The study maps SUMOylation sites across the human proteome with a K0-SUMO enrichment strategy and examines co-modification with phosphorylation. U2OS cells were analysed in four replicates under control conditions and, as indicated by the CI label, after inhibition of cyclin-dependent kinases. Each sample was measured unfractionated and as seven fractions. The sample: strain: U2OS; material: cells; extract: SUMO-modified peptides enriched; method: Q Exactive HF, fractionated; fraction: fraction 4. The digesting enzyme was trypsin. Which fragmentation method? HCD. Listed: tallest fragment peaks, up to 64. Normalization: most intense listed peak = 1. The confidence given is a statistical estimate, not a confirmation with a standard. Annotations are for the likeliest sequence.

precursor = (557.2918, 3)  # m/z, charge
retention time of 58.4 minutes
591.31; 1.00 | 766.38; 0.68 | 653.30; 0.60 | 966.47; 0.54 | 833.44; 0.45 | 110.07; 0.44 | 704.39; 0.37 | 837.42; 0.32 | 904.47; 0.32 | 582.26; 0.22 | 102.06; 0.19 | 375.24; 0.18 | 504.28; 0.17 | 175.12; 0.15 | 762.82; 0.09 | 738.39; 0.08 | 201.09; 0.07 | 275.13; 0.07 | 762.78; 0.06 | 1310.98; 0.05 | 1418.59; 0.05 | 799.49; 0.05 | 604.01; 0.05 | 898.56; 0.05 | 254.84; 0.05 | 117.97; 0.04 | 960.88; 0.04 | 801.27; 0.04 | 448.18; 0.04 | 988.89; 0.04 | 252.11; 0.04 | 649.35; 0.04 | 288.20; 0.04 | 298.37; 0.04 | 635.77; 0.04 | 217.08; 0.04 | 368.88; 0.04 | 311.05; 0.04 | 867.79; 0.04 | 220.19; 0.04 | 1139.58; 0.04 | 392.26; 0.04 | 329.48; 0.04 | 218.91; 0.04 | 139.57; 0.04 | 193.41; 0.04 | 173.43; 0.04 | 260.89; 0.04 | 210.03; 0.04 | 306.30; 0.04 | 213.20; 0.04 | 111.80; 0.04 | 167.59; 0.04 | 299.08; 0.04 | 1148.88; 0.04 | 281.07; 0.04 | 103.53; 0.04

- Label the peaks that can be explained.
  175.12: y(1) | 288.20: y(2) | 375.24: y(3) | 504.28: y(4) | 591.31: y(5) | 704.39: y(6) | 833.44: y(7) | 904.47: y(8) | 582.26: b(5) | 653.30: b(6) | 766.38: b(7) | 837.42: b(8) | 966.47: b(9) | 738.39: a(7) | 201.09: AE internal | 217.08: SE internal | 102.06: E immonium

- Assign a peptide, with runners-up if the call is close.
  [-17.0265]-QRNAEALAELSESLR (confidence 99%)

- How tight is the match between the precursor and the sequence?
  Error in ppm: +6.3 (calculated m/z 557.2883).

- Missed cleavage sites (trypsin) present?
  1, C-terminal to R2.

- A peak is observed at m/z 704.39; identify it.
  The m/z 704.39 peak is y(6), meaning the last 6 residues (LSESLR), charge 1+.

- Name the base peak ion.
  The ion observed at m/z 591.31 is y(5). It represents the last 5 residues (SESLR), charge 1+.